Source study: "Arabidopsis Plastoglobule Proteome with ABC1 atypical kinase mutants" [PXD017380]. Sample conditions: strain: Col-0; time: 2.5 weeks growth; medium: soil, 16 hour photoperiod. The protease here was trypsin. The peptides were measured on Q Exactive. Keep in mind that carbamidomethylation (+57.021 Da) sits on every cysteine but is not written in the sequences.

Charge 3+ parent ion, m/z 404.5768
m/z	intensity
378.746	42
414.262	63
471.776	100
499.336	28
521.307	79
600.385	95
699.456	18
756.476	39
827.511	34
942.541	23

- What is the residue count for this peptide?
  Number of residues: 12.

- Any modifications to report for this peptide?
  No, nothing to report.

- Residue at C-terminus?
  R, that is, arginine.

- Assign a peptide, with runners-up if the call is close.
  - GLVDAGVTKVPR (prob. 99%)

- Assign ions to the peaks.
  499.34  y4
600.39  y5
699.46  y6
756.48  y7
378.75  y7++
827.51  y8
414.26  y8++
942.54  y9
471.78  y9++
521.31  y10++

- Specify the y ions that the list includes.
  y4, y5, y6, y7, y8, y9 and y10.

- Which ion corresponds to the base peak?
  The peak at m/z 471.776 is the ion y9++, which here means the last 9 residues (DAGVTKVPR), charge 2+.